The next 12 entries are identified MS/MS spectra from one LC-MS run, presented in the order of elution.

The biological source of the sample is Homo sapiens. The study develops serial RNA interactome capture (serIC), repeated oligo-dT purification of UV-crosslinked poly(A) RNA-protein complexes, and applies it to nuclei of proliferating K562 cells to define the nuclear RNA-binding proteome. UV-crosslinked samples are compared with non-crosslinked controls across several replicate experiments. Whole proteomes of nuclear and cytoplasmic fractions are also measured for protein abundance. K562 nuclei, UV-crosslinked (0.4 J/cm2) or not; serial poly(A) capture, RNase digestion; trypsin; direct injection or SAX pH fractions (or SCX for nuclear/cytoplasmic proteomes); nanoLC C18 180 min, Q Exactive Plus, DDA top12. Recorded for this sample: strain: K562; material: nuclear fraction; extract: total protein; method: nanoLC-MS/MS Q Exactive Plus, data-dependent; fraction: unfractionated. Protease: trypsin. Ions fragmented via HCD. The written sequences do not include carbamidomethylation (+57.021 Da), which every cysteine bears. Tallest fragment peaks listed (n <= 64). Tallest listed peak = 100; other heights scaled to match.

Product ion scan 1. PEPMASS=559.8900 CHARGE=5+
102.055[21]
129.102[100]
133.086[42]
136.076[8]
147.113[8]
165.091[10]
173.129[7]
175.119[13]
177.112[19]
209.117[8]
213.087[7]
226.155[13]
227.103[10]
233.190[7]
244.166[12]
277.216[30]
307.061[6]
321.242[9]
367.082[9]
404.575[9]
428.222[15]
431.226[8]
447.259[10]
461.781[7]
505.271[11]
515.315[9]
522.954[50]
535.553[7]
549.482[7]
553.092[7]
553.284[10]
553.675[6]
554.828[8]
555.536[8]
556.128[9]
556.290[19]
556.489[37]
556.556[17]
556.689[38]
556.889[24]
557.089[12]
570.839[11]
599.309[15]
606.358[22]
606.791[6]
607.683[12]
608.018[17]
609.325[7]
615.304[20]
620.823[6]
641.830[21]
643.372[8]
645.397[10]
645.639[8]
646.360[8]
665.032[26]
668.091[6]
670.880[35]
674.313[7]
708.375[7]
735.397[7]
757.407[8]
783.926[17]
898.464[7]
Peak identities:
- 522.954: y14³⁺
- 556.689: p-NH3⁵⁺ M+1
- 556.489: p-NH3⁵⁺
- 670.880: y12²⁺
- 556.889: p-NH3⁵⁺ M+2
- 606.358: y11²⁺
- 102.055: imm. E
- 615.304: b11²⁺
- 556.290: p-H2O⁵⁺
- 783.926: y14²⁺
- 599.309: y16³⁺
- 175.119: y1
- 557.089: p-NH3⁵⁺ M+3
- 570.839: y10²⁺
- 404.575: y11³⁺
- 898.464: y16²⁺
- 735.397: y13²⁺
- 606.791: b11-NH3²⁺
Possible peptides:
- KSTPKEETVNDPEEAGHRSGSKKKR	90%
Observed mass: 2794.414 Da

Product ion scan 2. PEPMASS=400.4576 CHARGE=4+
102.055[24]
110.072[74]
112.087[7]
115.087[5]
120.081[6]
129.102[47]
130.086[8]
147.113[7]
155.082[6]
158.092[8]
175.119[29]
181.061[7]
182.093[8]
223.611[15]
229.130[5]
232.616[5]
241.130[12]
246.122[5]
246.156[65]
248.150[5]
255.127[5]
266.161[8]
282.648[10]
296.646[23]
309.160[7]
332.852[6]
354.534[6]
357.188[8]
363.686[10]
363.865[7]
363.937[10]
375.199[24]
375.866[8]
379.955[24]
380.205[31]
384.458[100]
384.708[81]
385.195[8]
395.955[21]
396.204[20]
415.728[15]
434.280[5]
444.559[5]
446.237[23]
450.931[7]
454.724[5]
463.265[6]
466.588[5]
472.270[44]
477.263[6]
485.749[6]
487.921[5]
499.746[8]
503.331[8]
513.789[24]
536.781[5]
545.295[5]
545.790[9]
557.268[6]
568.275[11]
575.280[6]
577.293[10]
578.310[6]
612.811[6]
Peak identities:
- 384.458: p-CH4SO⁴⁺
- 384.708: p-CH4SO⁴⁺ M+1
- 110.072: imm. H
- 246.156: y2
- 472.270: y8²⁺
- 380.205: b3
- 175.119: y1
- 102.055: imm. E
- 375.199: y3
- 513.789: y9-CH4SO²⁺
- 446.237: y4
- 395.955: p-H2O⁴⁺
- 396.204: p-NH3⁴⁺
- 415.728: y7²⁺
- 577.293: b9²⁺
- 545.790: y9²⁺
- 385.195: b9³⁺
- 266.161: b2
- 182.093: b3-NH3²⁺
- 357.188: y3-H2O
- 158.092: y1-NH3
- 309.160: b7³⁺
- 112.087: imm. R-NH3
- 557.268: y5-H2O
- 612.811: b10²⁺
- 463.265: y8-H2O²⁺
- 575.280: y5
- 487.921: y12³⁺
- 255.127: b4²⁺
- 229.130: y2-NH3
- 536.781: y9-H2O²⁺
- 248.150: b2-H2O
- 246.122: b4-H2O²⁺
- 454.724: b7-NH3²⁺
Possible peptides:
- HKNEM(ox)LRVEAEAR	99%
Observed mass: 1597.801 Da

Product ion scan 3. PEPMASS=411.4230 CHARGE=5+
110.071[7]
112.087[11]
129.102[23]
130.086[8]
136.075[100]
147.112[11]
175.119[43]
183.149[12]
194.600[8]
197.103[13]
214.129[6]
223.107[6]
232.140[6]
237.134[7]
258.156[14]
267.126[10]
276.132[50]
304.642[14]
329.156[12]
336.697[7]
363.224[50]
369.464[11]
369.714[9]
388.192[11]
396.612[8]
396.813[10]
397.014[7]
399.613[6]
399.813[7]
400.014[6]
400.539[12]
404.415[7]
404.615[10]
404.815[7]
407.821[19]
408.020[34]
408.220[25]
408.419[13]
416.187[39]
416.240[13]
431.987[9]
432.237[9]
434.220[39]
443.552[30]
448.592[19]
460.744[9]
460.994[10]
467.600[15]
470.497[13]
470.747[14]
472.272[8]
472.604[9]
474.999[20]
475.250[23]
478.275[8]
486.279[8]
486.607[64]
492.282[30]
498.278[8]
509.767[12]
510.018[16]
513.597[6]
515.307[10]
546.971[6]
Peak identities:
- 136.075: imm. Y
- 363.224: y6²⁺
- 175.119: y1
- 416.187: b4
- 408.020: p-NH3⁵⁺
- 492.282: y13³⁺
- 443.552: b12³⁺
- 408.220: p-NH3⁵⁺ M+1
- 407.821: p-H2O⁵⁺
- 258.156: y4²⁺
- 408.419: p-NH3⁵⁺ M+2
- 197.103: b2-NH3
- 400.539: b11³⁺
- 329.156: b3
- 388.192: a4
- 112.087: imm. R-NH3
- 515.307: y4
- 498.278: y4-NH3
- 214.129: b2
- 400.014: y17⁵⁺
- 513.597: b14³⁺
Possible peptides:
- GRDSYGGPPRREPLPSRR	90%
Observed mass: 2052.079 Da

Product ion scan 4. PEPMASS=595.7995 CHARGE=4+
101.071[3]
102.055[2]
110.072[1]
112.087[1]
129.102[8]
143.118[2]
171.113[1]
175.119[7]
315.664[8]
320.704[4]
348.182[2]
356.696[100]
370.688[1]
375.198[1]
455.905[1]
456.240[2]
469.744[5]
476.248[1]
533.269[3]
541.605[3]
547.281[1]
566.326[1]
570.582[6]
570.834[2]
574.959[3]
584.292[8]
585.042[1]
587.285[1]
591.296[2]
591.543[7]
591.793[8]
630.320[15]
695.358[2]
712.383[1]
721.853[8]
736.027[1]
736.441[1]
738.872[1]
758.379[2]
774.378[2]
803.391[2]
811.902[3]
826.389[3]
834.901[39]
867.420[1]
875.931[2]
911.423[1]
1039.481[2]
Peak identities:
- 356.696: b7²⁺
- 834.901: y16²⁺
- 630.320: y6
- 584.292: b17³⁺
- 315.664: y6²⁺
- 721.853: y14²⁺
- 591.793: p-NH3⁴⁺ M+1
- 591.543: p-NH3⁴⁺
- 175.119: y1
- 469.744: b9²⁺
- 533.269: y5
- 101.071: imm. Q
- 541.605: b16³⁺
- 811.902: b16²⁺
- 826.389: y16-NH3²⁺
- 591.296: p-H2O⁴⁺
- 803.391: b16-NH3²⁺
- 875.931: b17²⁺
- 758.379: y7
- 348.182: b7-NH3²⁺
- 695.358: b7-NH3
- 456.240: b13³⁺ M+1
- 102.055: imm. E
- 712.383: b7
- 370.688: y7-H2O²⁺
- 736.027: b22³⁺
- 476.248: y4
- 375.198: y3
- 455.905: b13³⁺
- 738.872: b15-NH3²⁺
- 112.087: imm. R-NH3
- 867.420: b17-NH3²⁺
Possible peptides:
- RRGVGADPEARAEAGEQPGTAER	90%
Observed mass: 2379.169 Da

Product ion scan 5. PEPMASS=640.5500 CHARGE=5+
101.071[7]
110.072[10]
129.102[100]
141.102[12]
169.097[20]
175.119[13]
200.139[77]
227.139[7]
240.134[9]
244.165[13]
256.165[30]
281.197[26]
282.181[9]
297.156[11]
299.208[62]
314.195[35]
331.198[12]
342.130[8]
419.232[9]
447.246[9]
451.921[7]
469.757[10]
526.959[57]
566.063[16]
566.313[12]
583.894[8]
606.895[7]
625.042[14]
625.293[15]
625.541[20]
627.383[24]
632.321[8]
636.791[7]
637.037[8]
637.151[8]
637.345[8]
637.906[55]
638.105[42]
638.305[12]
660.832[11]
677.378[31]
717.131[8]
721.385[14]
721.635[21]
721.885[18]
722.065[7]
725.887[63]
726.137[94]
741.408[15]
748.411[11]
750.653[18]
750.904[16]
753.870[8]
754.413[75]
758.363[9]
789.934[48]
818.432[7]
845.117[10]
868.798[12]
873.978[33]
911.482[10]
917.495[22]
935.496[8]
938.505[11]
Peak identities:
- 129.102: y1-H2O
- 200.139: b2
- 754.413: y23³⁺
- 299.208: b3
- 526.959: y16³⁺
- 789.934: y16²⁺
- 314.195: y6²⁺
- 873.978: y18²⁺
- 677.378: y13²⁺
- 281.197: b3-H2O
- 627.383: y6
- 917.495: y19²⁺
- 169.097: internal PA
- 741.408: y15²⁺
- 244.165: y2
- 141.102: b3-H2O²⁺
- 331.198: y3
- 868.798: y27³⁺
- 938.505: b10
- 297.156: internal PAQ
- 469.757: b10²⁺
- 911.482: y28³⁺
- 845.117: y26³⁺
- 282.181: b3-NH3
- 419.232: b9²⁺
- 637.151: p-NH3⁵⁺
- 451.921: y13³⁺
- 227.139: y2-NH3
- 722.065: y22³⁺
- 101.071: imm. Q
Possible peptides:
- AKVPAQANGTPTTKSPAPGAPTRSPSTPAKSPK	99%
Observed mass: 3197.714 Da

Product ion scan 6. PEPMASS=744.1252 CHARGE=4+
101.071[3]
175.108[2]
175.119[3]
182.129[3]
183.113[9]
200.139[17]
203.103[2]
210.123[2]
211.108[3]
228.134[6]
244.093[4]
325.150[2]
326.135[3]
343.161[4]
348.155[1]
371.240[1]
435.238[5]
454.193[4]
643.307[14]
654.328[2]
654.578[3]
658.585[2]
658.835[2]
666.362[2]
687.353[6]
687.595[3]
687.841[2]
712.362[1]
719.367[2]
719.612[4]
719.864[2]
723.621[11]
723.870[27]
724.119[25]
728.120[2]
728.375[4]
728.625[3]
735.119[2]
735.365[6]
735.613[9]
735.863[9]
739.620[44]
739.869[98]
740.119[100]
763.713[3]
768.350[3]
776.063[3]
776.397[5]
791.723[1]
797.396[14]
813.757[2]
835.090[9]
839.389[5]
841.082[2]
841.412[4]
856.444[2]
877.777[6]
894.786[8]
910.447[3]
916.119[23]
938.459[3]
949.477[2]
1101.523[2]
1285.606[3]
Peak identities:
- 740.119: p-NH3⁴⁺ M+1
- 739.869: p-NH3⁴⁺
- 739.620: p-H2O⁴⁺
- 916.119: y23³⁺
- 200.139: a2
- 797.396: y20³⁺
- 835.090: y21³⁺
- 687.353: y17³⁺
- 228.134: b2
- 877.777: y22³⁺
- 435.238: y3
- 454.193: b4-NH3
- 343.161: b3
- 728.375: p-CH4SO⁴⁺ M+1
- 244.093: internal DQ
- 728.625: p-CH4SO⁴⁺ M+2
- 175.119: y1
- 211.108: b2-NH3
- 326.135: b3-NH3
- 763.713: y19³⁺
- 101.071: a1
- 658.835: y22⁴⁺ M+1
- 325.150: b3-H2O
- 210.123: b2-H2O
- 728.120: p-CH4SO⁴⁺
- 658.585: y22⁴⁺
- 371.240: y3-CH4SO
Possible peptides:
- QVDQLTNDKARVEVERDNLAEDIM(ox)R	90%
Observed mass: 2972.472 Da

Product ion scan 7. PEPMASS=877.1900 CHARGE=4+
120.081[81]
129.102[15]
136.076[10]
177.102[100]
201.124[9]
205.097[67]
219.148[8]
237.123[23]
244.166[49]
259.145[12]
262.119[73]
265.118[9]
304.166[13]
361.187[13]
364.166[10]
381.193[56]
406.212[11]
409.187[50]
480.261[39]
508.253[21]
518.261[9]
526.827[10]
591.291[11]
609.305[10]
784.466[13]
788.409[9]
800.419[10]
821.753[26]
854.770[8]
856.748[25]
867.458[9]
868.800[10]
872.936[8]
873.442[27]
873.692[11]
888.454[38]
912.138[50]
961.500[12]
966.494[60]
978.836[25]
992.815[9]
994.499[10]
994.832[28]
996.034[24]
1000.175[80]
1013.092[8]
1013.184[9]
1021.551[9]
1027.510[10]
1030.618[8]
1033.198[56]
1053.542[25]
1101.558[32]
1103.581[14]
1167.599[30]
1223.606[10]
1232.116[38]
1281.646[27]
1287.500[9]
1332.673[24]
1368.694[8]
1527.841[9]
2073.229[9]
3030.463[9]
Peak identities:
- 177.102: a2
- 120.081: imm. F
- 1000.175: y27³⁺
- 262.119: b3
- 205.097: b2
- 966.494: y26³⁺
- 381.193: a4
- 1033.198: y28³⁺
- 912.138: y25³⁺
- 409.187: b4
- 244.166: y2
- 480.261: a5
- 888.454: y24³⁺
- 1232.116: y22²⁺
- 1167.599: y21²⁺
- 1281.646: y23²⁺
- 821.753: y22³⁺
- 1053.542: y19²⁺
- 996.034: y18²⁺
- 237.123: internal TY-CO
- 508.253: b5
- 129.102: y1-H2O
- 784.466: y7
- 304.166: internal GFV
- 591.291: b6-H2O
- 609.305: b6
- 136.076: imm. Y
- 1223.606: y22-NH3²⁺
- 265.118: internal TY
- 201.124: internal VT
- 1021.551: y19-CH4SO²⁺
- 854.770: y23³⁺
- 872.936: p-NH3⁴⁺
Possible peptides:
- GFGFVTYATVEEVDAAM(ox)NARPHKVDGRVVEPK	90%
Observed mass: 3504.731 Da

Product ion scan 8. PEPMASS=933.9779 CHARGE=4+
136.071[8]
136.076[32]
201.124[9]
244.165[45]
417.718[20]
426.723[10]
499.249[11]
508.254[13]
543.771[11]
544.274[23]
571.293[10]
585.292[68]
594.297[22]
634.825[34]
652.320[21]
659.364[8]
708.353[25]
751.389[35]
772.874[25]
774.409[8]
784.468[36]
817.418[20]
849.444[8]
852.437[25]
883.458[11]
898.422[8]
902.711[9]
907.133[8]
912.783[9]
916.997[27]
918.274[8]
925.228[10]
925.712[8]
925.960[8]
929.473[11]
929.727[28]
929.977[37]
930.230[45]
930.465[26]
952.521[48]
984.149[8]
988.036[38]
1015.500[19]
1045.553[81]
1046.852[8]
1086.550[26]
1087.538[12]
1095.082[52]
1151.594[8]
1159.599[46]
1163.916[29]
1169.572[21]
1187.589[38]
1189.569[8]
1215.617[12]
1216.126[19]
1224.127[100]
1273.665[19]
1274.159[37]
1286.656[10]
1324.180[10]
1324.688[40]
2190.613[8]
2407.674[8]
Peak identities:
- 1224.127: y22²⁺
- 1045.553: y19²⁺
- 585.292: b11-H2O²⁺
- 1095.082: y20²⁺
- 952.521: y17²⁺
- 1159.599: y21²⁺
- 930.230: p-NH3⁴⁺ M+2
- 244.165: y2
- 1187.589: b11
- 988.036: y18²⁺
- 929.977: p-NH3⁴⁺ M+1
- 1274.159: y23²⁺ M+1
- 784.468: y7
- 751.389: b7
- 634.825: b12-H2O²⁺
- 136.076: imm. Y
- 1163.916: b32³⁺
- 929.727: p-NH3⁴⁺
- 916.997: y16²⁺
- 1086.550: b10
- 852.437: b8
- 708.353: b13²⁺
- 772.874: b14²⁺
- 594.297: b11²⁺
- 652.320: b6
- 1169.572: b11-H2O
- 417.718: b8-H2O²⁺
- 1216.126: y22-NH3²⁺ M+1
- 1273.665: y23²⁺
- 1015.500: b9
- 508.254: b9²⁺
- 1215.617: y22-NH3²⁺
- 543.771: b10²⁺
- 929.473: p-H2O⁴⁺
- 499.249: b9-H2O²⁺
- 1324.180: y24²⁺
- 1286.656: b12
- 426.723: b8²⁺
- 201.124: internal VT
- 849.444: y23³⁺
Possible peptides:
- SRGFGFVTYATVEEVDAAMNARPHKVDGRVVEPK	90%
Observed mass: 3731.882 Da

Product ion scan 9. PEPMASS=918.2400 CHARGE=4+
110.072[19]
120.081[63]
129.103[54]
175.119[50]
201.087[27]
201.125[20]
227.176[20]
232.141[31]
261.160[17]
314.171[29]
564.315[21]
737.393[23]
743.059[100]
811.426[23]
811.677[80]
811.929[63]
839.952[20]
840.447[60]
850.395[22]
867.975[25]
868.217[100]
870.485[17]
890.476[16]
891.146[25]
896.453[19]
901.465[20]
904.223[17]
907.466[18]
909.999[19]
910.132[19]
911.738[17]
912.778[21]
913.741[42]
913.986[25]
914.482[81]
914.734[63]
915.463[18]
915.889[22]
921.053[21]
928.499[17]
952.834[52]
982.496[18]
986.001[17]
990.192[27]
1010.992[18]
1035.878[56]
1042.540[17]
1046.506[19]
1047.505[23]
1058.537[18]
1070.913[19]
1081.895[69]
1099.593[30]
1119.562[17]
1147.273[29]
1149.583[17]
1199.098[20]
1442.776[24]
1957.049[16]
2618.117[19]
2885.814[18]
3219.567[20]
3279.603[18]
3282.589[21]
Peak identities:
- 743.059: y19³⁺
- 1035.878: y27³⁺
- 175.119: y1
- 232.141: y2
- 314.171: b3
- 201.087: b2
- 990.192: y26³⁺
- 1442.776: b13
- 1047.505: y9 M+1
- 564.315: b5
- 1046.506: y9
- 110.072: imm. H
- 1042.540: b18²⁺
- 986.001: b17²⁺
- 890.476: y23³⁺
Possible peptides:
- AEIIHHLADLLTDQRDEILLANKKDLEEAEGR selected as M+1	85%
Observed mass: 3668.931 Da (M+1 peak)

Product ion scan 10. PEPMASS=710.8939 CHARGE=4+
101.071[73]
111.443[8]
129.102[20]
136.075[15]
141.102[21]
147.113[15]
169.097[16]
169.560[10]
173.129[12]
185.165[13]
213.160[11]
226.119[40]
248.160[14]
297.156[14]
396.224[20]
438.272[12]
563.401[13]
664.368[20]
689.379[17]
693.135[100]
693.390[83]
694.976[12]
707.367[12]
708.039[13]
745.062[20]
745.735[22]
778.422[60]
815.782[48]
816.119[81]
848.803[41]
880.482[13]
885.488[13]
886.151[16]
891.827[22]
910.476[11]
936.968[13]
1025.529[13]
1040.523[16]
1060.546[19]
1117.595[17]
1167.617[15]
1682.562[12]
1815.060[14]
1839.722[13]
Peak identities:
- 693.135: y25⁴⁺
- 693.390: y25⁴⁺ M+1
- 816.119: y22³⁺ M+1
- 101.071: imm. Q
- 815.782: y22³⁺
- 848.803: y23³⁺
- 141.102: a2
- 745.062: y20³⁺
- 396.224: b4
- 129.102: y1-H2O
- 1060.546: y19²⁺
- 169.097: b2
- 1040.523: y9
- 147.113: y1
- 297.156: b3
- 248.160: y2
- 438.272: internal PQVL
- 707.367: y19³⁺
Possible peptides:
- APQVLVLAPTRELANQVSKDFSDITK	90%
Observed mass: 2839.546 Da

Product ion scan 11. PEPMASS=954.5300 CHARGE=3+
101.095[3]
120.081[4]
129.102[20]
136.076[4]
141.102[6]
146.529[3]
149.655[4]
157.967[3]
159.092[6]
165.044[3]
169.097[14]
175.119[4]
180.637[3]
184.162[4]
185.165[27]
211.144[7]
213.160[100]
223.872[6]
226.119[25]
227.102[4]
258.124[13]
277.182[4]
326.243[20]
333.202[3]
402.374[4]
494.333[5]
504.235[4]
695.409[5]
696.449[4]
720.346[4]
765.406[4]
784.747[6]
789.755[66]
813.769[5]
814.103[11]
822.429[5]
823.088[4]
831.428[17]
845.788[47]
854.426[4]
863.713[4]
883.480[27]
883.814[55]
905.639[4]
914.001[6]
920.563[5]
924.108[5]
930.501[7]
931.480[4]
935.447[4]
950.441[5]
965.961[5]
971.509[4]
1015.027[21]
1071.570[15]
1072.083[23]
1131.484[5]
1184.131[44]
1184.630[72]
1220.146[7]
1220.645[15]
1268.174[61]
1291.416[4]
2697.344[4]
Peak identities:
- 213.160: b2
- 1184.630: y22²⁺ M+1
- 1268.174: y24²⁺
- 883.814: y25³⁺ M+1
- 845.788: y24³⁺
- 1184.131: y22²⁺
- 185.165: a2
- 883.480: y25³⁺
- 1015.027: y19²⁺
- 326.243: b3
- 831.428: y8
- 1071.570: y20²⁺
- 930.501: y9
- 914.001: y17²⁺
- 494.333: b5
- 971.509: y18²⁺
- 175.119: y1
Possible peptides:
- LVLPAPQISDAELQEVVKVGQASEIAR selected as M+1	90%
Observed mass: 2860.568 Da (M+1 peak)

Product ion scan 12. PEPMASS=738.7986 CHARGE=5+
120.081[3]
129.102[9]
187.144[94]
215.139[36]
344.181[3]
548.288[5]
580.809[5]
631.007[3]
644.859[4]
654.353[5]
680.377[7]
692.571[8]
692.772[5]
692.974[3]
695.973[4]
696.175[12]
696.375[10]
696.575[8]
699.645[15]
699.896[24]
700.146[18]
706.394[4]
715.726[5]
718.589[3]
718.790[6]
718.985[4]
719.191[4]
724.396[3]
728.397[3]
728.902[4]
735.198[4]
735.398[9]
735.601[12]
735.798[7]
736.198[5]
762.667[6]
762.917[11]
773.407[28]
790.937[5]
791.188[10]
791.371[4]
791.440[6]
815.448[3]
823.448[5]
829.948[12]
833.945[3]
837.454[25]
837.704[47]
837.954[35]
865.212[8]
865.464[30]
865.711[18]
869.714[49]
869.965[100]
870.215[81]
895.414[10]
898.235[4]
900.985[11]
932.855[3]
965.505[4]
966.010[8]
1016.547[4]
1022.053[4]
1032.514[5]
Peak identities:
- 187.144: a2
- 215.139: b2
- 865.464: y15²⁺
- 773.407: y13²⁺
- 829.948: y14²⁺
- 735.601: p-NH3⁵⁺ M+1
- 696.175: y31⁵⁺ M+1
- 900.985: y16²⁺
- 895.414: b8
- 696.375: y31⁵⁺ M+2
- 735.398: p-NH3⁵⁺
- 966.010: y17²⁺ M+1
- 696.575: y31⁵⁺ M+3
- 735.798: p-NH3⁵⁺ M+2
- 680.377: y11²⁺
- 718.790: y32⁵⁺ M+1
- 1032.514: y8
- 580.809: y9²⁺
- 715.726: b20³⁺
- 654.353: b18³⁺
- 548.288: y4
- 695.973: y31⁵⁺
- 791.371: y6
- 718.985: y32⁵⁺ M+2
- 719.191: y32⁵⁺ M+3
- 965.505: y17²⁺
- 1022.053: y18²⁺
- 735.198: p-H2O⁵⁺
- 644.859: y10²⁺
- 1016.547: b19²⁺
- 344.181: b3
- 718.589: y32⁵⁺
- 724.396: y19³⁺
Possible peptides:
- TLEGELHDLRGQVAKLEAALGEAKKQLQDEMLR	99%
Observed mass: 3688.957 Da